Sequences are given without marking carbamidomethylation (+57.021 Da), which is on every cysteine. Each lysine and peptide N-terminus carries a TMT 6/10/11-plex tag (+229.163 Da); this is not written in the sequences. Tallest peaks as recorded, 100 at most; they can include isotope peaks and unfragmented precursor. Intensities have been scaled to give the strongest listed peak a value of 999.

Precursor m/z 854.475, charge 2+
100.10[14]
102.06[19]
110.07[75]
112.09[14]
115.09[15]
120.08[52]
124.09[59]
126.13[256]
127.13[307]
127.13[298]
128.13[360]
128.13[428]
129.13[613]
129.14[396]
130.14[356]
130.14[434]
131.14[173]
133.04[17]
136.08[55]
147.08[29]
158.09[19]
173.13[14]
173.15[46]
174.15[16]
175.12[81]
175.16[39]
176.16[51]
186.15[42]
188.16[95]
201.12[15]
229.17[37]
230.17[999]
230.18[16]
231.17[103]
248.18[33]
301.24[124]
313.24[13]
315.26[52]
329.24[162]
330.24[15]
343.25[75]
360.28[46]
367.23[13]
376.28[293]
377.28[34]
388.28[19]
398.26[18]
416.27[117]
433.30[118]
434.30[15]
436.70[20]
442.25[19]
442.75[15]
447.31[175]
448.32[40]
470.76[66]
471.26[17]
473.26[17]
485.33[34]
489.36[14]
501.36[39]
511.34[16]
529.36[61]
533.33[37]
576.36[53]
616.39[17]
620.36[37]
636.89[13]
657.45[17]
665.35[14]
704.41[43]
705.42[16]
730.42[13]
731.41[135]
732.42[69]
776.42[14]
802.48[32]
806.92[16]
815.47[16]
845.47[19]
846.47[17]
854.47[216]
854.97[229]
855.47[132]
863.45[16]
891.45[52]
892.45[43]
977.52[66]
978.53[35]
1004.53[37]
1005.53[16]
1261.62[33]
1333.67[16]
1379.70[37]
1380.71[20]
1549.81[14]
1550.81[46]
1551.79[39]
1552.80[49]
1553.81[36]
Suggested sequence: VSLSDCIQEAK
Conf.: very strong
Molecular formula: C67[13C]8H128N16[15N]2O24S | Calculated mass: 1706.9279 Da | Matched intensity: 80% | Bond coverage: 10 of 10 | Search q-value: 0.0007 | Measured neutral mass: 1706.935 Da
Annotation: 102.06 [immonium E], 126.13 [reporter], 127.13 [reporter], 127.13 [reporter], 128.13 [reporter], 128.13 [reporter], 129.13 [reporter], 129.14 [reporter], 130.14 [reporter], 130.14 [reporter], 131.14 [reporter], 133.04 [immonium C(cam)], 230.17 [intact tag], 231.17 [intact tag 13C], 301.24 [a1], 329.24 [b1], 330.24 [b1 13C], 376.28 [y1], 377.28 [y1 13C], 388.28 [a2], 398.26 [b2-H2O], 416.27 [b2], 447.31 [y2], 448.32 [y2 13C], 501.36 [a3], 511.34 [b3-H2O], 529.36 [b3], 576.36 [y3], 616.39 [b4], 704.41 [y4], 705.42 [y4 13C], 731.41 [b5], 732.42 [b5 13C], 845.47 [prec-H2O++], 854.47 [prec++], 854.97 [prec++ 13C], 855.47 [prec++ 13C2], 863.45 [a6], 891.45 [b6], 892.45 [b6 13C], 977.52 [y6], 978.53 [y6 13C], 1004.53 [b7], 1005.53 [b7 13C], 1261.62 [b9], 1379.70 [y10], 1380.71 [y10 13C]

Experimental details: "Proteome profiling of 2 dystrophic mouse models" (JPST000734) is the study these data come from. The sample was sourced from Mus musculus. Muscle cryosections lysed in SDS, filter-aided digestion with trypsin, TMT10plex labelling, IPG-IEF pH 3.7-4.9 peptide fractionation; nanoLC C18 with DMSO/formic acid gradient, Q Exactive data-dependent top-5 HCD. Sample details: strain: C57BL/6 background; material: tibialis anterior muscle; health: mixed: healthy and Duchenne muscular dystrophy models; multiplexed genotypes: wild type, mdx, mdx52 (3 mice each); fraction: IEF fraction 41. The proteins were cleaved with trypsin. MS/MS on Q Exactive, fragmentation by HCD.